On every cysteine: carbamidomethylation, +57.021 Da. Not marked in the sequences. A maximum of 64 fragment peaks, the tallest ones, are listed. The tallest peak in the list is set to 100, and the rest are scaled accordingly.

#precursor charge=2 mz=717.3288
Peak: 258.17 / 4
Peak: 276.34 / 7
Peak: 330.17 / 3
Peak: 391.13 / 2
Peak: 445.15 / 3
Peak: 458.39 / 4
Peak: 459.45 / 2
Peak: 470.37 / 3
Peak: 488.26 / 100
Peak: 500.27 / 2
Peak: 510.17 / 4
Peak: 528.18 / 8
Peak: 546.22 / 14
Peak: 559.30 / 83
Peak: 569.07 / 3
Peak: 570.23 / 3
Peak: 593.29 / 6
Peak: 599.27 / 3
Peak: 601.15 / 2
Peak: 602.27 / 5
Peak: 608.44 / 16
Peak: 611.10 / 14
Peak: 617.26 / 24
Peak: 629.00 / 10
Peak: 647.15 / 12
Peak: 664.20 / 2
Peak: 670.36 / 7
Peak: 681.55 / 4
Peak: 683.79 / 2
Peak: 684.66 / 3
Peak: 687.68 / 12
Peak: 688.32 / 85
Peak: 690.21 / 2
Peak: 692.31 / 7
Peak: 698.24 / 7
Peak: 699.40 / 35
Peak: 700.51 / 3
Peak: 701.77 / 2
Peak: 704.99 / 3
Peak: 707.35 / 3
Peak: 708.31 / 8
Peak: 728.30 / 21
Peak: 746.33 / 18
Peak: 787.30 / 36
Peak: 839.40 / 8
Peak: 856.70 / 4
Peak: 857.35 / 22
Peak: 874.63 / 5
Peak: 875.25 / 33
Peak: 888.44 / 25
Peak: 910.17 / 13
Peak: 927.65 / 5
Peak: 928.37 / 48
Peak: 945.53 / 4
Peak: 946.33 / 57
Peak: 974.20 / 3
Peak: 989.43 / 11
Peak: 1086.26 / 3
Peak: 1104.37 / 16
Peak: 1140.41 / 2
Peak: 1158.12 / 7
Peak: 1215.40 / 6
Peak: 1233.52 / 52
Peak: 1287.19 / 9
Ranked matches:
#1 TVEDTTVEAPDEK - confident, 99%
PTMs: none; Precursor error: -9.7 ppm; Precursor neutral mass: 1432.643 Da; Order not fixed by the main ion series: T1-V2, D11-K13
Marked peaks: 258.17 = y(2)-H2O+, 330.17 = b(3)+, 391.13 = y(3)+, 445.15 = b(4)+, 488.26 = y(4)+, 528.18 = b(5)-H2O+, 546.22 = b(5)+, 559.30 = y(5)+, 608.44 = y(11)-H2O++, 617.26 = y(11)++, 647.15 = b(6)+, 670.36 = y(6)-H2O+, 688.32 = y(6)+, 708.31 = parent-H2O++, 728.30 = b(7)-H2O+, 746.33 = b(7)+, 787.30 = y(7)+, 857.35 = b(8)-H2O+, 875.25 = b(8)+, 888.44 = y(8)+, 928.37 = b(9)-H2O+, 946.33 = b(9)+, 989.43 = y(9)+, 1104.37 = y(10)+, 1140.41 = b(11)-H2O+, 1215.40 = y(11)-H2O+, 1233.52 = y(11)+

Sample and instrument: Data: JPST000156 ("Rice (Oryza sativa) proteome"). Species sampled: Oryza sativa. Conditions of this sample: material: undifferentiated cultured cells; extract: tryptic digest; fraction: IEF fraction 1. The peptides result from digestion with trypsin. MS instrument: LTQ Orbitrap. Fragment masses are of low resolution, good to about 0.5 m/z.